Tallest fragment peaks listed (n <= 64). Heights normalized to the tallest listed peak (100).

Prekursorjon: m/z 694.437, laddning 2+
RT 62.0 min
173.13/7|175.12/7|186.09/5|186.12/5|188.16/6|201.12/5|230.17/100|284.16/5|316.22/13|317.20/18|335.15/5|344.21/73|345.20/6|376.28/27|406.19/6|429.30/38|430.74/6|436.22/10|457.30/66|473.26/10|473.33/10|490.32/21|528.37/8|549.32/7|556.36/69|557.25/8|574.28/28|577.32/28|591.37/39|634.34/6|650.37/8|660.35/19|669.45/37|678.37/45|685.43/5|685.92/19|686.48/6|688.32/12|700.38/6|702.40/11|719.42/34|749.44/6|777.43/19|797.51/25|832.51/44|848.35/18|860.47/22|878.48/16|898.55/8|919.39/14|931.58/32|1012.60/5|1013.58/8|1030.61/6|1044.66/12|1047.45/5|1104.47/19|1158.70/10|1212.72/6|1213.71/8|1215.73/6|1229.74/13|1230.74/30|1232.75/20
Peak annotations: {"y1+": 376.28, "y2+": 490.32, "y3+": 591.37, "y4+": 719.42, "y5+": 832.51, "y6+": 931.58, "y7+": 1044.66, "b1+": 344.21, "b2+": 457.30, "b3+": 556.36, "b4+": 669.45, "b5+": 797.51, "b6+": 898.55, "b7+": 1012.60, "y4-NH3+": 702.40, "a1+": 316.22, "a2+": 429.30, "a3+": 528.37, "precursor-H2O++": 685.43, "precursor-NH3++": 685.92, "intact tag": 230.17}
Candidate: [TMT6plex]-NIVLQTNK[TMT6plex]
Assignment confidence: near certain, 99%
Lower-ranked matches: none in contention
Mods: a TMT 6/10/11-plex tag on the N-terminus and a TMT 6/10/11-plex tag on K8; Chemical formula: C56[13C]8H112N14[15N]2O17; Calculated monoisotopic mass: 1386.8600 Da; Protein match: Mucin-2 (Fcgbp, E9Q9C6); Residues: 2129-2136; Taxon: Mus musculus; Precursor neutral mass: 1386.859 Da; Order not fixed by the main ion series: none

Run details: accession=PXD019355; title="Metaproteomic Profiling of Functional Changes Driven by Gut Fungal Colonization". Sample: Mus musculus. Peptides were generated by digestion with trypsin. Acquired on Orbitrap Fusion Lumos with HCD.